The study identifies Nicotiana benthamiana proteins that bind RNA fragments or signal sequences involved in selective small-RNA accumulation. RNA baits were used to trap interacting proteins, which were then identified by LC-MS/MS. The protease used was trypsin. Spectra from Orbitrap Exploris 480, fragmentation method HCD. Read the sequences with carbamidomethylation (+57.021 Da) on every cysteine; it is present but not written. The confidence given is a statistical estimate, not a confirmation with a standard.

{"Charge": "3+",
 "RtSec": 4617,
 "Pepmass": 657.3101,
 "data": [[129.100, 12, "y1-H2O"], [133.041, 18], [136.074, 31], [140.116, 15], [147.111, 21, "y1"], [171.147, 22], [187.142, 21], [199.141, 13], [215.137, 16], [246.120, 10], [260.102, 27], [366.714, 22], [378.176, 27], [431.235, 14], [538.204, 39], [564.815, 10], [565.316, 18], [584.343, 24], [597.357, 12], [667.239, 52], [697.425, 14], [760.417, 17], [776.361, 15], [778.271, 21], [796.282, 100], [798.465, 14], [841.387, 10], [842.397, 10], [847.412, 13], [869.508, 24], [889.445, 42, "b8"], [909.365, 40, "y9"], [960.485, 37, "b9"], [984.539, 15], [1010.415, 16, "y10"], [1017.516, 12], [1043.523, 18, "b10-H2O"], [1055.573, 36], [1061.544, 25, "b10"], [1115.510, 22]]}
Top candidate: KSEDTLKSATEGEESGSSK
P(correct): 60%